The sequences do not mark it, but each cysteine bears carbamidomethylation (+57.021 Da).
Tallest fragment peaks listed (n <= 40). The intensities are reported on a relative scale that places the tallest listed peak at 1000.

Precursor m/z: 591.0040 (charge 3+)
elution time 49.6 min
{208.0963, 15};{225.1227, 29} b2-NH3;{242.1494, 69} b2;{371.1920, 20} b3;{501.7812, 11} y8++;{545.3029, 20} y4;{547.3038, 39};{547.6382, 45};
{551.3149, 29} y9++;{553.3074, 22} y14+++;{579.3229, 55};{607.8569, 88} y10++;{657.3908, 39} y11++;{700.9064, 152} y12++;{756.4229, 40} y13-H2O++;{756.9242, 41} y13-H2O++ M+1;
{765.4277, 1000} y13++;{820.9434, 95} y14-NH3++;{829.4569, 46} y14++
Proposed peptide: LQESVIVEISKEQIR (0.99)
Modifications: none; Error: +0.8 ppm; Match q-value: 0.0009; Observed mass: 1769.990 Da; Order not shown by the fragments: E8-K11, E12-R15

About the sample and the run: Proteins were proteolysed with trypsin. Instrument = LTQ Orbitrap; fragmentation = CID.